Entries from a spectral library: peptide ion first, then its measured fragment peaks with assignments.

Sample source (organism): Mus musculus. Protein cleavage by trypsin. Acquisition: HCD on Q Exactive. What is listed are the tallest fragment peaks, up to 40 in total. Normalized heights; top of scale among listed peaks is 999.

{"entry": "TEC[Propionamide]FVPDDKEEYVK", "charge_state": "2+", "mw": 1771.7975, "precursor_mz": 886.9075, "ions": [[130.032, 56], [130.086, 54, "y1-NH3"], [147.058, 260], [147.112, 54, "y1"], [175.119, 45], [203.102, 142, "a2"], [205.645, 448], [205.659, 128], [205.667, 150], [205.676, 119], [205.684, 82], [205.693, 43], [231.097, 133, "b2"], [272.171, 358], [294.127, 159, "int C[Propionamide]F-CO"], [300.119, 214], [302.868, 59], [302.888, 77], [322.122, 222, "int C[Propionamide]F"], [405.143, 211, "b3"], [419.191, 103], [421.188, 76, "int C[Propionamide]FV"], [447.186, 302], [538.288, 49, "y4"], [552.213, 89, "b4"], [561.766, 56, "y9²⁺"], [567.239, 43], [667.326, 62, "y5"], [714.289, 86, "int PDDKEE"], [771.859, 54, "y12²⁺"], [795.428, 71, "y6"], [877.353, 171], [910.450, 92, "y7"], [976.424, 193], [1104.528, 47, "y9-H2O"], [1122.531, 999, "y9"], [1221.602, 148, "y10"], [1368.662, 77, "y11"], [1500.727, 178], [1542.713, 43, "y12"]]}
How sure: fairly confident, 90%